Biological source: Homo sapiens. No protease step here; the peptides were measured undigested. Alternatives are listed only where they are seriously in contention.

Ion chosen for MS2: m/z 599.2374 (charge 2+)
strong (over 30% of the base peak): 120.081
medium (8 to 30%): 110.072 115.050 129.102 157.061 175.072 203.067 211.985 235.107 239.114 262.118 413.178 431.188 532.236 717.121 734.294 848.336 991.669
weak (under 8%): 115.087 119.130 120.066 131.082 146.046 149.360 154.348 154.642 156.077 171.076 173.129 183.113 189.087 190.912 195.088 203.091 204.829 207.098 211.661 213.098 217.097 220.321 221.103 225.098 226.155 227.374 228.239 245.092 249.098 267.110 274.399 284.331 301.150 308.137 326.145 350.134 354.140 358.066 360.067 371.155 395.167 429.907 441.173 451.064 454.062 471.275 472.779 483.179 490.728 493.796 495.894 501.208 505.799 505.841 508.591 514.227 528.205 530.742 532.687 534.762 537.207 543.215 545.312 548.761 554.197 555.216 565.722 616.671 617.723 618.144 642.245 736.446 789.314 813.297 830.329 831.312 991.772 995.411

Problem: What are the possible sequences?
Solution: SDFNSDTHSST
Certainty: 0.99

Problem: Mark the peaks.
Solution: 110.072 = immonium H; 120.066 = y(1)+; 120.081 = immonium F; 175.072 = a(2)+; 189.087 = y(2)-H2O+; 203.067 = b(2)+; 207.098 = y(2)+; 221.103 = internal TH-H2O; 225.098 = internal HS; 239.114 = internal TH; 262.118 = internal FN; 308.137 = internal THS-H2O; 326.145 = internal THS; 350.134 = b(3)+; 354.140 = internal DTH; 413.178 = y(4)-H2O+; 431.188 = y(4)+; 441.173 = internal SDTH; 514.227 = y(5)-H2O+; 532.236 = y(5)+; 734.294 = y(7)+; 830.329 = y(8)-H2O+; 831.312 = y(8)-NH3+; 848.336 = y(8)+; 995.411 = y(9)+

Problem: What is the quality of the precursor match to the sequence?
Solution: m/z (calc) = 599.2364; error = +1.7 ppm.

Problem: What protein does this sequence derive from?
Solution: Glyceraldehyde-3-phosphate dehydrogenase (GAPDH, P04406), residues 284 to 294.

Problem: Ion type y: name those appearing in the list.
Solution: y1, y2, y4, y5, y7, y8 and y9.